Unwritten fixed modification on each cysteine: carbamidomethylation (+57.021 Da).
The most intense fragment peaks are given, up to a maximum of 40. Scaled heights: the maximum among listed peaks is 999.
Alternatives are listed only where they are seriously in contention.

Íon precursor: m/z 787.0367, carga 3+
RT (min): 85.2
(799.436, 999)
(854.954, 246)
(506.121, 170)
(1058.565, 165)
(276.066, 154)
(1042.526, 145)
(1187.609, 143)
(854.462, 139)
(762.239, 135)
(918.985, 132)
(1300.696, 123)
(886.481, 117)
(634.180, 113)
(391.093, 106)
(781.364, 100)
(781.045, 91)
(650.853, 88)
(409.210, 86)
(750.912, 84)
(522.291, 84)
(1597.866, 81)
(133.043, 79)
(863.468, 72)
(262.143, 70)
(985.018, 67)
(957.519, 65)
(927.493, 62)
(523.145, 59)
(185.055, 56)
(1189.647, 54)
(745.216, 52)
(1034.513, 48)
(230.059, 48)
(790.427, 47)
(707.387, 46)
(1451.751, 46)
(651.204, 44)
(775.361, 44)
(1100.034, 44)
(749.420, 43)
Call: CDDDQQPSILETAHQVLFDK [confident, 99%]
Elemental formula: C100H155N27O37S
Precursor error: +3.6 ppm
Matched intensity: 89%
Bond coverage: 17 of 19
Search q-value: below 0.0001
Residues the ladder does not order: Q15-V16, D19-K20
Explained peaks: 133.043 = a1 | 262.143 = y2 | 276.066 = b2 | 391.093 = b3 | 409.210 = y3 | 506.121 = b4 | 522.291 = y4 | 634.180 = b5 | 650.853 = y11²⁺ | 707.387 = y12²⁺ | 745.216 = b6-NH3 | 749.420 = y6 | 750.912 = y13²⁺ | 762.239 = b6 | 781.364 = precursor-NH3³⁺ | 790.427 = y14-H2O²⁺ | 799.436 = y14²⁺ | 854.462 = y15-H2O²⁺ | 854.954 = y15-NH3²⁺ | 863.468 = y15²⁺ | 886.481 = y7 | 918.985 = y16-NH3²⁺ | 927.493 = y16²⁺ | 957.519 = y8 | 985.018 = y17²⁺ | 1042.526 = y18²⁺ | 1058.565 = y9 | 1100.034 = y19²⁺ | 1187.609 = y10 | 1300.696 = y11 | 1597.866 = y14

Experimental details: The enzyme used for digestion was trypsin. Note that the data were acquired on Orbitrap Fusion Lumos with HCD fragmentation.